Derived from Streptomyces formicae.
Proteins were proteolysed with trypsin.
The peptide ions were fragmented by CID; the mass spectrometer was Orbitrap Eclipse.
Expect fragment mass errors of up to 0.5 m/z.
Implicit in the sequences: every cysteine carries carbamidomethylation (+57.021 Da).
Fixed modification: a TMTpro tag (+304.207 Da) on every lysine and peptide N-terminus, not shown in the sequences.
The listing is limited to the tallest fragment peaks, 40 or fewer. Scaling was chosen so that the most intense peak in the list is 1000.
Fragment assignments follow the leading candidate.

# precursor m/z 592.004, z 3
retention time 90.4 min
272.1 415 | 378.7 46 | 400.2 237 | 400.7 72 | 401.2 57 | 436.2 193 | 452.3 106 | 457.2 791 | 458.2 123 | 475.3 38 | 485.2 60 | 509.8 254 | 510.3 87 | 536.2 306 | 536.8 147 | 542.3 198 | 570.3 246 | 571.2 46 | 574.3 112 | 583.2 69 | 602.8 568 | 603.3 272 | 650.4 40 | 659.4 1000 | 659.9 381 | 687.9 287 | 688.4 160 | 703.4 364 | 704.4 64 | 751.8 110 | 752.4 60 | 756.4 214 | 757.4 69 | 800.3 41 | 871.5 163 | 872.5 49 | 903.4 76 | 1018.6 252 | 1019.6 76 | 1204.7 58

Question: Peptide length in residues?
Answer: The peptide has 13 residues.

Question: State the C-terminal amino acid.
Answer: Arginine, R.

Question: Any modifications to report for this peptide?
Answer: Negative.

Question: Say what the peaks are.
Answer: 272.1 is y2+ +PR | 400.2 is y3+ +Q | 457.2 is y4+ +G | 570.3 is y5+ +L | 756.4 is y6+ +W | 378.7 is y6++ | 903.4 is y7+ +F | 452.3 is y7++ | 536.2 is y9++ +PA | 475.3 is b2+ +AV | 574.3 is b3+ +V | 703.4 is b4+ +E | 400.7 is b5++ +P | 871.5 is b6+ +A | 436.2 is b6++ | 1018.6 is b7+ +F | 509.8 is b7++ | 1204.7 is b8+ +W | 602.8 is b8++ | 659.4 is b9++ +L | 687.9 is b10++ +G | 751.8 is b11++ +Q | 458.2 is y4+ iso1 | 571.2 is y5+ iso1 | 704.4 is b4+ iso1 | 757.4 is y6+ iso1 | 872.5 is b6+ iso1 | 1019.6 is b7+ iso1

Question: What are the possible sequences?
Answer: AVVEPAFWLGQPR
How sure: almost certain, 99%
Runners-up: nothing close

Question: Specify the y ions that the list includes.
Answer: y2, y3, y4, y5, y6, y7 and y9.

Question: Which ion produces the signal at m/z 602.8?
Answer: At m/z 602.8: b8++, corresponding to the first 8 residues (AVVEPAFW), charge 2+.

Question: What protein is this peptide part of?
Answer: Hydrolase TatD (KY5_6937, A0A291QKI0), residues 28 to 40.

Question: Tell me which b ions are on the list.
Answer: b2, b3, b4, b5, b6, b7, b8, b9, b10 and b11.